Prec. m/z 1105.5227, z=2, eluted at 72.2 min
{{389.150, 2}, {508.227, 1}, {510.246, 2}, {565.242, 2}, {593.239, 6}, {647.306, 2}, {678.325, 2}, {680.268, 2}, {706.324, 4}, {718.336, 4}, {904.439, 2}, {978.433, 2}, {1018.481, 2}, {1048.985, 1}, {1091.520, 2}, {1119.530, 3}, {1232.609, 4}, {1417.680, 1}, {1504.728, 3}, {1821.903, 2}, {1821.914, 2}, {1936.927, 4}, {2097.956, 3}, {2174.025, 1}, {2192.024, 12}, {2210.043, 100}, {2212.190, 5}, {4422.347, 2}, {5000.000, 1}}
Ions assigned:
y4	510.246
y5	647.306
y6	718.336
y8	904.439
y9	1018.481
y10	1119.530
y11	1232.609
y13	1417.680
y14	1504.728
y17	1821.903
y18	1936.927
y19^2	1048.985
b3	389.150
b5	593.239
b6	706.324
b9	978.433
b10	1091.520
a5	565.242
a6	678.325
parent	2210.043
Possible sequences:
- IC[+57.0215]DFGISGQLTNSVAHTMMK | 0.99
Modified residues: carbamidomethylation on C2; Elemental formula: C93H152N26O30S3; Calculated monoisotopic mass: 2209.0330 Da; Error: -1.0 ppm; Explained intensity: 84%; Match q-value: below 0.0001; Neutral mass: 2209.031 Da; Stretches of unproven order: F4-G5, G8-Q9, S13-V14, T17-K20

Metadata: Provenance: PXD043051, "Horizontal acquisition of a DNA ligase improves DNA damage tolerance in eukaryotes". The sample comes from Adineta vaga. Sample details: material: whole animal soluble protein extract. Protease for the digest: trypsin. The spectra were recorded on timsTOF Pro.